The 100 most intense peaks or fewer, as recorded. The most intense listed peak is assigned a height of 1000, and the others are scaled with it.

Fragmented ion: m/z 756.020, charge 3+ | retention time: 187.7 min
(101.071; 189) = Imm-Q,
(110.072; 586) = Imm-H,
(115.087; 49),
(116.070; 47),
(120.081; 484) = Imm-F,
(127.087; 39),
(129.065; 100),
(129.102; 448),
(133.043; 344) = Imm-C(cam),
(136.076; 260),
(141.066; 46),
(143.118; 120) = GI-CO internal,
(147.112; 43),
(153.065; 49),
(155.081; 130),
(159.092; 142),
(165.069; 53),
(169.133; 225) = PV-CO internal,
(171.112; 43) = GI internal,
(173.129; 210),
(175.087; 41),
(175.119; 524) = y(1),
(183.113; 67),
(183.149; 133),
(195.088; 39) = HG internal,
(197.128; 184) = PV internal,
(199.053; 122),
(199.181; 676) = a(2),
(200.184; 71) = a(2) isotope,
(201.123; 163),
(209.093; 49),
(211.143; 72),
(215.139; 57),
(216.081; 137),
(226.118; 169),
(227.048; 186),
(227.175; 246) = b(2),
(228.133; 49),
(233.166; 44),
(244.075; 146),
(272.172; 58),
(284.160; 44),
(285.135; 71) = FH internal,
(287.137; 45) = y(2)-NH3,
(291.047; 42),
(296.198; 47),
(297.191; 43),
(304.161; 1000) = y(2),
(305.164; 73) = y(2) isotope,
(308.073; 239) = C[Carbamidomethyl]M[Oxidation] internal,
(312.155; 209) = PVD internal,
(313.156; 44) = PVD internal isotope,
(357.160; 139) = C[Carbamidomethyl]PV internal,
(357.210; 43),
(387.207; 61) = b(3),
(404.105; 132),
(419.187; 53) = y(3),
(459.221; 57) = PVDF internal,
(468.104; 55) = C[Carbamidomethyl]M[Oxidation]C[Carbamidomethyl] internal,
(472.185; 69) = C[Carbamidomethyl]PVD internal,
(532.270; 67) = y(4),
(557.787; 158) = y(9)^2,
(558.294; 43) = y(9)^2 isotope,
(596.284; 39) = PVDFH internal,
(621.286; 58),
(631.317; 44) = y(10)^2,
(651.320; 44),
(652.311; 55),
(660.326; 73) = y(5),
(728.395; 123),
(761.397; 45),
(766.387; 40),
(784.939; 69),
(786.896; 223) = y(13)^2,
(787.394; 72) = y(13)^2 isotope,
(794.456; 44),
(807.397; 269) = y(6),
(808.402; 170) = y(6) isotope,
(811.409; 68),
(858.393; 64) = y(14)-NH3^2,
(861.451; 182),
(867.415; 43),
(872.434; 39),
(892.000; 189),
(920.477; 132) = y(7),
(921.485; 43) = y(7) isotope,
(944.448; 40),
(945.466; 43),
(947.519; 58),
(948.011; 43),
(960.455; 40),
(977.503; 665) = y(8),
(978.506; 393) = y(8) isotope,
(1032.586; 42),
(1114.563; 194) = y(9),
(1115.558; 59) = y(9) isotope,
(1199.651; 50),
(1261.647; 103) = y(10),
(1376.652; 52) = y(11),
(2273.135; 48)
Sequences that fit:
* LLC[Carbamidomethyl]M[Oxidation]C[Carbamidomethyl]PVDFHGIFQLDER (99%)
Mods: carbamidomethylation on C3, oxidation on M4 and carbamidomethylation on C5
Elemental formula: C99H152N26O29S3
Theoretical neutral mass: 2265.0381 Da
Share of listed intensity explained: 64%
Protein match: Phosphatidylinositol 4-kinase alpha (PI4KA, P42356)
Neutral mass: 2265.038 Da
Stretches of unproven order: M4-C5, P6-V7

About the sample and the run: The material is from Homo sapiens. Sample conditions: material: fibroblast cells; treatment: interleukin 1-beta; extract: nuclear protein fraction; method: data-dependent LC-MS/MS, Q Exactive, label-free. Peptides were generated by digestion with trypsin. The data were collected using HCD fragmentation.